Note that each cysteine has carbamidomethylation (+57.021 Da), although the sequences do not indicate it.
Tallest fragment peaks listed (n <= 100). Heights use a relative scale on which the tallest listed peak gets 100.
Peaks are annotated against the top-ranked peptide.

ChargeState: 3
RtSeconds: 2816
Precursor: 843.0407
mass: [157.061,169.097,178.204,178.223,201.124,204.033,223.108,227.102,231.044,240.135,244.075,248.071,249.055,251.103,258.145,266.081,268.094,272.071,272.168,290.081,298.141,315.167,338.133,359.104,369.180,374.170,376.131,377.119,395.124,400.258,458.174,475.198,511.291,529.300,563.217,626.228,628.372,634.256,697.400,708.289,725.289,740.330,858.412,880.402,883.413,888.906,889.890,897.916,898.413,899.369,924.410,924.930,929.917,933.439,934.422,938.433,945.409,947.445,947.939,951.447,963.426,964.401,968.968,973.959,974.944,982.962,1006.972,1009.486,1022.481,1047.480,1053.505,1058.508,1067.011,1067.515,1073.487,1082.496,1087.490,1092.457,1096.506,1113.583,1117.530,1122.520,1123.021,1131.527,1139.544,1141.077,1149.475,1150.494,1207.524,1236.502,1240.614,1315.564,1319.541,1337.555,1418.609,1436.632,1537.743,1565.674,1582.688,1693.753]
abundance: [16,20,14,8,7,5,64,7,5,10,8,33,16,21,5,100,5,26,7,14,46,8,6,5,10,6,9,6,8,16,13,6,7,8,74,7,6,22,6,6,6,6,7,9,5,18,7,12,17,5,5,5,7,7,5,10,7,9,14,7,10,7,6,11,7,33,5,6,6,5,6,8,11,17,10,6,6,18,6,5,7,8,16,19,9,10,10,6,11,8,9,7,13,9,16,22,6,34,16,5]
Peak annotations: 266.081 is y2, 395.124 is y3, 563.217 is y5, 634.256 is y6, 951.447 is y18^2+, 251.103 is b2, 338.133 is b3, 626.228 is b5, 725.289 is b6, 1092.457 is b9, 1149.475 is b10, 1236.502 is b11, 1337.555 is b12, 1436.632 is b13, 1565.674 is b14, 1693.753 is b15, 897.916 is b16^2+, 947.445 is b17^2+, 982.962 is b18^2+, 1067.011 is b20^2+, 1131.527 is b21^2+, 248.071 is y2-H2O, 377.119 is y3-H2O, 1073.487 is y10-H2O, 1006.972 is y19-NH3^2+, 945.409 is b8-H2O, 1319.541 is b12-H2O, 1418.609 is b13-H2O, 888.906 is b16-H2O^2+, 938.433 is b17-H2O^2+, 973.959 is b18-H2O^2+, 1022.481 is b19-H2O^2+, 1058.508 is b20-NH3^2+, 1122.520 is b21-H2O^2+, 1123.021 is b21-NH3^2+, 223.108 is a2, 169.097 is internal AP, 201.124 is internal VT, 240.135 is internal APA, 258.145 is internal EK, 272.071 is internal EC-H2O, 290.081 is internal EC, 298.141 is internal PAE, 369.180 is internal APAE, 376.131 is internal SCQ, 400.258 is internal KTVA, 458.174 is internal PAEC, 475.198 is internal SCQV, 898.413 is b16^2+ M+1, 947.939 is b17^2+ M+1, 1067.515 is b20^2+ M+1
First choice: SYSCQVTHEGSTVEKTVAPAECS
Estimated probability: 99%
Close rivals: none close
PTMs: only the fixed ones | Calculated monoisotopic mass: 2526.1003 Da | Matched intensity: 71% | Bonds covered: 16 of 22 | Measured neutral mass: 2526.100 Da

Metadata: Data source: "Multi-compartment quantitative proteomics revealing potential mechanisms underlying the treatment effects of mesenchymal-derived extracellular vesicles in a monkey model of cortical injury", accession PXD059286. Biological source: Macaca mulatta. Sample conditions: material: depleted plasma; health: cortical injury of primary motor cortex; time: 14 days after injury (before second infusion). The digest was prepared with trypsin. Run on Orbitrap Fusion Lumos, fragmented with HCD.